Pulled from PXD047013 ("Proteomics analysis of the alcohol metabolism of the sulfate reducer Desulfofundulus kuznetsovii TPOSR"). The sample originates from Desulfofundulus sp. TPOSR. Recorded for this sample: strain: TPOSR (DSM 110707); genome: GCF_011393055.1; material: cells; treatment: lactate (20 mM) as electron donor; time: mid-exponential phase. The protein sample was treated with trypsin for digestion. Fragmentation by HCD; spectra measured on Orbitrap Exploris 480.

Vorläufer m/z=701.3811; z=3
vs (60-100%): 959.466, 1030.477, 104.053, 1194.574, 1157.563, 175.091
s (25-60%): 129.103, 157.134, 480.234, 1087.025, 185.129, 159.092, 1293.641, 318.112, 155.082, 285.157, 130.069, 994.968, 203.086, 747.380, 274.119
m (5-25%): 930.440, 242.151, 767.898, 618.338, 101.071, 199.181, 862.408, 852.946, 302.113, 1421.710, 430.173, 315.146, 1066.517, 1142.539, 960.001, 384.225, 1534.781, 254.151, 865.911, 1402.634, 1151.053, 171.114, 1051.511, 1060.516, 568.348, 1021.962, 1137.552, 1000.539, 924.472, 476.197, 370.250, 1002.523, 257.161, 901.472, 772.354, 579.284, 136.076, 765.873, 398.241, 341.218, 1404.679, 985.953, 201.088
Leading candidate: LAGGVAVIQVGAATETEMKEK [probable]
Modifications: none; Chemical formula: C90H156N24O31S; Matched intensity: 37%; Bond coverage: 9 of 20; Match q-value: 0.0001; Order not shown by the fragments: L1-A2, G4-V5, A6-V7, A13-K21
Marked peaks: {"y9+": 1066.517, "y10+": 1137.552, "y11+": 1194.574, "y12+": 1293.641, "y13+": 1421.710, "y14+": 1534.781, "y14++": 767.898, "y16++": 852.946, "b2+": 185.129, "b3+": 242.151, "b5+": 398.241, "b7+": 568.348, "y1-H2O+": 129.103, "y2-NH3++": 130.069, "y6-H2O+": 747.380, "y13-NH3+": 1404.679, "a2+": 157.134, "int. QVG": 285.157, "int. VIQ": 341.218, "imm Q": 101.071, "imm M": 104.053}